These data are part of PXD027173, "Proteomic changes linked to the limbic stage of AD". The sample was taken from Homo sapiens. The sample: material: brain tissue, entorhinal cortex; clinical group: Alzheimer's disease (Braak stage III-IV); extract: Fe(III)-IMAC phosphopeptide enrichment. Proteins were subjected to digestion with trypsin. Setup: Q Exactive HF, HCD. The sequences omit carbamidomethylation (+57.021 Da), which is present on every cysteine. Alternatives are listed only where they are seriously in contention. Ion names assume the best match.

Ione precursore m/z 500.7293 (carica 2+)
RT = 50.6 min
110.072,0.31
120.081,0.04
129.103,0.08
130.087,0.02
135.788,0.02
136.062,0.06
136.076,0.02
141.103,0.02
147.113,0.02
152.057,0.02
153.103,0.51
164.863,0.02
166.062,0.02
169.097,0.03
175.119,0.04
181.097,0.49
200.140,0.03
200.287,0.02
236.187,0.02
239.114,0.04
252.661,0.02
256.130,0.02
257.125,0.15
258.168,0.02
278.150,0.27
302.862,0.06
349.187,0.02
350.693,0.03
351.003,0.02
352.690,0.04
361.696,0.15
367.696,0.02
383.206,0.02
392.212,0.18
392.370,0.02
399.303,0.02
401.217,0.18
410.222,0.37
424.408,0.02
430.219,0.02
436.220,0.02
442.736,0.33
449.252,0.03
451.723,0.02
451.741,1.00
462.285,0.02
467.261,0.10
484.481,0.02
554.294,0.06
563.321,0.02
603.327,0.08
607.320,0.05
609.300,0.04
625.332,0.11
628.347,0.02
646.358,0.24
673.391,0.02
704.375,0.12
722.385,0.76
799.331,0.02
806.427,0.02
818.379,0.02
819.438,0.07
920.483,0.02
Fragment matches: y2 257.125; y4 467.261; y5 554.294; y6 625.332; y7 722.385; y7++ 361.696; y8 819.438; y8++ 410.222; y2-H2O 239.114; y4-H2O 449.252; y6-H2O 607.320; y7-H2O 704.375; y7-H2O++ 352.690; y8-H2O++ 401.217; b2-H3PO4 181.097; b3-H3PO4 278.150; b4-H3PO4 349.187; b5-H3PO4 436.220; b7-H3PO4 646.358; b8-H3PO4++ 392.212; prec-H3PO4++ 451.741; PA-CO internal 141.103; PA internal 169.097; PAS internal 256.130; PPASPL internal 563.321; PASPLH internal 603.327; immonium H 110.072
Top candidate: T[Phospho]PPASPLHT
Confidence: secure
Runners-up: none in contention
Mass error: +1.4 ppm; Bond coverage: 6 of 8; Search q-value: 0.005; Observed mass: 999.444 Da; Peptide ends: one end was not made by the enzyme; Order not shown by the fragments: P6-L7, H8-T9